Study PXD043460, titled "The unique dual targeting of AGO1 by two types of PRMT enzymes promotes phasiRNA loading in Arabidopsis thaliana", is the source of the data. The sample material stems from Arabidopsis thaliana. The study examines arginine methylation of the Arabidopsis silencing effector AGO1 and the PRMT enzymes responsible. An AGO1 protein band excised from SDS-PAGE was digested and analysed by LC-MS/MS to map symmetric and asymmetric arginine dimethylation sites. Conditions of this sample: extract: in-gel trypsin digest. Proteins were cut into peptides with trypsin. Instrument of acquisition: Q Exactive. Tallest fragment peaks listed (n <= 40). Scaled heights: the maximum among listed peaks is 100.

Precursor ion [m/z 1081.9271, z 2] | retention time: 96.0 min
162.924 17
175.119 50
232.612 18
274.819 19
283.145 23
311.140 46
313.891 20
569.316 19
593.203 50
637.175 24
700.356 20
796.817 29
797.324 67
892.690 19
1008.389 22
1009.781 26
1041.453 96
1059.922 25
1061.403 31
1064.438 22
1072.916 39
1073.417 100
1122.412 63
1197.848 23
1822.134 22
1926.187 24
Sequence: FYMEPETSDSGSMASGSMAR and a sodium ion in place of a proton (+21.982 Da), position not fixed by the fragments - 0.40
Precursor neutral mass: 2161.840 Da
Peaks accounted for: y1 (175.12), a2 (283.15), b2 (311.14), y16++ (796.82), b6 (797.32), y19++ (1008.39), y11 (1041.45), parent-H2O++ (1072.92), parent-NH3++ (1073.42), b9 (1122.41)